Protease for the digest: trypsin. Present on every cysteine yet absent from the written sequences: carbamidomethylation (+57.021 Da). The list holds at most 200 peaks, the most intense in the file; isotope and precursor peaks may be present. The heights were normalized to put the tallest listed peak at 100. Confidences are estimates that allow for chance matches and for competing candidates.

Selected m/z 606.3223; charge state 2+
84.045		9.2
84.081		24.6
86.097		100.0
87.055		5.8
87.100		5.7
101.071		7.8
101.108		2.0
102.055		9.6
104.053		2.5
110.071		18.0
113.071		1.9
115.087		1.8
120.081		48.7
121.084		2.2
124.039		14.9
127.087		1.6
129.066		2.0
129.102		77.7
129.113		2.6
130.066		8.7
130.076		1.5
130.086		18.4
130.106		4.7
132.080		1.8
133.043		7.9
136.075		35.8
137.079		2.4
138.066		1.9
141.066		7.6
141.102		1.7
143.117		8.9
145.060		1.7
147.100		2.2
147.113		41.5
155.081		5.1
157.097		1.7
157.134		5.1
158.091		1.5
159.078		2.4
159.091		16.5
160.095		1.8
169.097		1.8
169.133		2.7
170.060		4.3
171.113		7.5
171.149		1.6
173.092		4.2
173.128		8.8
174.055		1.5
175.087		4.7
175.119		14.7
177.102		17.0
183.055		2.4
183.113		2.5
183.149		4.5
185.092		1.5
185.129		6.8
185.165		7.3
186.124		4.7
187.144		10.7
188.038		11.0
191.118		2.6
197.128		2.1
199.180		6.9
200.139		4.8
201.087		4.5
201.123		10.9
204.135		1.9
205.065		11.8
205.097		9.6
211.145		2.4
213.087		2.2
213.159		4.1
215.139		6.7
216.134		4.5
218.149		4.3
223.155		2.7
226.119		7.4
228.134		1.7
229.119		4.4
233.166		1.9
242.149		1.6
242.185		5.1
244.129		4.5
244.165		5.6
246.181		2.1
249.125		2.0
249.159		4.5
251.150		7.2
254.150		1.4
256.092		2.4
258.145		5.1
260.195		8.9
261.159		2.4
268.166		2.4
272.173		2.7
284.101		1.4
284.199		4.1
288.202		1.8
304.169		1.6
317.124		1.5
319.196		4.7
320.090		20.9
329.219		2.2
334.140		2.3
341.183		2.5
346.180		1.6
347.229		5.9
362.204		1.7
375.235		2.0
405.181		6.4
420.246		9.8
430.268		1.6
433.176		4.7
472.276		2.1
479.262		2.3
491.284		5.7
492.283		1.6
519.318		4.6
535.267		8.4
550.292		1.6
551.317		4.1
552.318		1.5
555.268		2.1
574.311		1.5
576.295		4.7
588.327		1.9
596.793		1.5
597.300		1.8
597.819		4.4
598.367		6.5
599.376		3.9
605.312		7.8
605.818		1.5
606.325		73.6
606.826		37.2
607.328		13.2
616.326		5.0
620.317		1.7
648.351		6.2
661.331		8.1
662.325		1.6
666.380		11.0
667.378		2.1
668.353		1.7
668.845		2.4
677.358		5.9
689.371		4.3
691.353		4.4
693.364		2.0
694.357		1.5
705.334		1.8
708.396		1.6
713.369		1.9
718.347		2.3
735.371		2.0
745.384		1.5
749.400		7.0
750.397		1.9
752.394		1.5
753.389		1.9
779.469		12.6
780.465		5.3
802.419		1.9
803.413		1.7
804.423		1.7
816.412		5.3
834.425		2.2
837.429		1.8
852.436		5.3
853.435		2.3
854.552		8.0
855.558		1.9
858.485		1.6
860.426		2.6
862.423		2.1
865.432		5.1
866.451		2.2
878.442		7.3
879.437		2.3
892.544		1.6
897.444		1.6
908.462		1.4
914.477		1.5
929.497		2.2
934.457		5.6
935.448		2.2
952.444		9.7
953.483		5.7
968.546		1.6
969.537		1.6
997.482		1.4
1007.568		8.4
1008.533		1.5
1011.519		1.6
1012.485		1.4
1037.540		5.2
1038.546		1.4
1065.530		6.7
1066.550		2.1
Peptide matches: {"GM[Oxidation]DIIFVTTAK": "firm, 99%"}
Precursor error: +2.7 ppm; Intensity explained: 47%; Precursor neutral mass: 1210.630 Da; Order taken from the database: G1-M2
Peaks accounted for: 147.113 (y_1), 218.149 (y_2), 319.196 (y_3), 420.246 (y_4), 519.318 (y_5), 666.380 (y_6), 779.469 (y_7), 892.544 (y_8), 1007.568 (y_9), 205.065 (b_2), 320.090 (b_3), 433.176 (b_4), 1065.530 (b_10), 129.102 (y_1-18), 130.086 (y_1-17), 200.139 (y_2-18), 201.123 (y_2-17), 251.150 (y_5-18^2), 141.066 (b_2-64), 256.092 (b_3-64), 405.181 (a_4), 1037.540 (a_10), 606.325 (prec^2), 84.081 (imm(K-17)), 86.097 (imm(L/I)), 101.108 (imm(K)), 104.053 (imm(M)), 120.081 (imm(F)), 87.100 (imm(L/I)+i), 121.084 (imm(F)+i), 606.826 (prec^2+i), 607.328 (prec^2+2i), 667.378 (y_6+i), 780.465 (y_7+i), 1038.546 (a_10+i)